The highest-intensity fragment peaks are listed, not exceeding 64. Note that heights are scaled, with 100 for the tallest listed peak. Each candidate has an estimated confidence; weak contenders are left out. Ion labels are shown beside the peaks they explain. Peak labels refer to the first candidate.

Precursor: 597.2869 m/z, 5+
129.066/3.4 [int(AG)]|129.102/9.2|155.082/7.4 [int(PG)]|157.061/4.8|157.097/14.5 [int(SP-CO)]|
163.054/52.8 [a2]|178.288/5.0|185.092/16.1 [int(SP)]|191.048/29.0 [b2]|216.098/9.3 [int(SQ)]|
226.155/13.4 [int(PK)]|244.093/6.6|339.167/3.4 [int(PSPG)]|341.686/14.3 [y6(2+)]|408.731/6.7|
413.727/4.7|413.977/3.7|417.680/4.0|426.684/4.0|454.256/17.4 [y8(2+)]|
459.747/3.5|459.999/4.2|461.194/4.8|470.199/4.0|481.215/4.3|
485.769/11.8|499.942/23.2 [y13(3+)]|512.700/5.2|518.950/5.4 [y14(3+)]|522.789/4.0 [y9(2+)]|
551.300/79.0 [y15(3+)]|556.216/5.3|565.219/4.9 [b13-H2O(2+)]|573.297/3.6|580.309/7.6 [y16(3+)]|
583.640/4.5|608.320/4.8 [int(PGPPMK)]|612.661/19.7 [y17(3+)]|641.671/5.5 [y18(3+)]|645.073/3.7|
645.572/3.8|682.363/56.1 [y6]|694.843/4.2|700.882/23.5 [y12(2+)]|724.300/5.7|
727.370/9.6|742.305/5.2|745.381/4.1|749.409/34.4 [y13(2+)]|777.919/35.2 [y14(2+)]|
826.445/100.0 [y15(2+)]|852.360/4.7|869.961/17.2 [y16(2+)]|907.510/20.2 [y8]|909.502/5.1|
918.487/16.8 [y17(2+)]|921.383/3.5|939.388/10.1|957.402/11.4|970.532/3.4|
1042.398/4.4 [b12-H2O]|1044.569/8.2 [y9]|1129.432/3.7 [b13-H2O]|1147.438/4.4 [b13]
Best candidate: SCSQAGHAGSSSSPSPGPPMKHPKPSVHSR, fairly confident
Theoretical neutral mass: 2981.3985 Da; Error: -0.1 ppm; Matched intensity: 79%; Bonds covered: 11 of 29; Residues whose order the peaks leave open: S1-C2, S3-S12, P19-K21, P23-K24, P25-R30

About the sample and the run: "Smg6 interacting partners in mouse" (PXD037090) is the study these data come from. The sample was obtained from Mus musculus. Sample conditions: material: chromatoid body from testis; genotype: control (Smg6 floxed, Ngn3-Cre negative); extract: DDX4 immunoprecipitation (chromatoid body isolation). Proteolysis: trypsin. Instrument: LTQ Orbitrap Elite; fragmentation: HCD.